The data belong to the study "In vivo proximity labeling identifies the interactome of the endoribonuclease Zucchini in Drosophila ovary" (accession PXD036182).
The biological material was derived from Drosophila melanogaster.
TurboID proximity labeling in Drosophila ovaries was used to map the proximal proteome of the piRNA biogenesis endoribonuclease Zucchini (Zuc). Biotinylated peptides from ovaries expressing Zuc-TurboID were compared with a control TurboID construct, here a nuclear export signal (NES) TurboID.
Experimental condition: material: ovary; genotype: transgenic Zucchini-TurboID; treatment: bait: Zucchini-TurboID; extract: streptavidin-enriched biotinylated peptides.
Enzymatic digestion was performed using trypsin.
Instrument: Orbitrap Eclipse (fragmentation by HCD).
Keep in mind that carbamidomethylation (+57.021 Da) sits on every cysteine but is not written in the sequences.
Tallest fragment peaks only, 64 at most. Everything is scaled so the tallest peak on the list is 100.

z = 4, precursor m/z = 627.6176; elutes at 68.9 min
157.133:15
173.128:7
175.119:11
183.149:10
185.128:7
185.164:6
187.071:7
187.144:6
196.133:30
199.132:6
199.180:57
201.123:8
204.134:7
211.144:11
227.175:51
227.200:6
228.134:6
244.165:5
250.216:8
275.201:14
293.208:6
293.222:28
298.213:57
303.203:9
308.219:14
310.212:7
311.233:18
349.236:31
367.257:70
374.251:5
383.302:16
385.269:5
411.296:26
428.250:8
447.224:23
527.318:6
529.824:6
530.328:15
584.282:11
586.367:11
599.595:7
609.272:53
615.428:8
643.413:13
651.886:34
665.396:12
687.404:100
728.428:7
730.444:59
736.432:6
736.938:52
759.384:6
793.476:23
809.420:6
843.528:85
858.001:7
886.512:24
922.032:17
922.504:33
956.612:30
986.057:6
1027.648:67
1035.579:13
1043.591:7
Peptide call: LPIVNQAGELVAMIARTDLKKAR
Estimated probability: 99%
Error: -0.2 ppm
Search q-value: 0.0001
Precursor neutral mass: 2506.441 Da
Fragment assignments:
157.133:15 "?"
173.128:7 "?"
175.119:11 "y1"
183.149:10 "a2"
185.128:7 "?"
185.164:6 "?"
187.071:7 "?"
187.144:6 "?"
196.133:30 "?"
199.132:6 "?"
199.180:57 "?"
201.123:8 "?"
204.134:7 "?"
211.144:11 "b2"
227.175:51 "?"
227.200:6 "?"
228.134:6 "?"
244.165:5 "?"
250.216:8 "?"
275.201:14 "?"
293.208:6 "?"
293.222:28 "?"
298.213:57 "?"
303.203:9 "?"
308.219:14 "y5++"
310.212:7 "internal PIV"
311.233:18 "?"
349.236:31 "?"
367.257:70 "?"
374.251:5 "y3"
383.302:16 "?"
385.269:5 "?"
411.296:26 "?"
428.250:8 "?"
447.224:23 "?"
527.318:6 "?"
529.824:6 "y9++"
530.328:15 "?"
584.282:11 "?"
586.367:11 "y10++"
599.595:7 "?"
609.272:53 "?"
615.428:8 "y5"
643.413:13 "?"
651.886:34 "y11++"
665.396:12 "b6"
687.404:100 "y12++"
728.428:7 "y13-NH3++"
730.444:59 "?"
736.432:6 "b7"
736.938:52 "y13++"
759.384:6 "?"
793.476:23 "y14++"
809.420:6 "?"
843.528:85 "?"
858.001:7 "y15++"
886.512:24 "y16++"
922.032:17 "y17++"
922.504:33 "b9"
956.612:30 "?"
986.057:6 "y18++"
1027.648:67 "?"
1035.579:13 "b10"
1043.591:7 "?"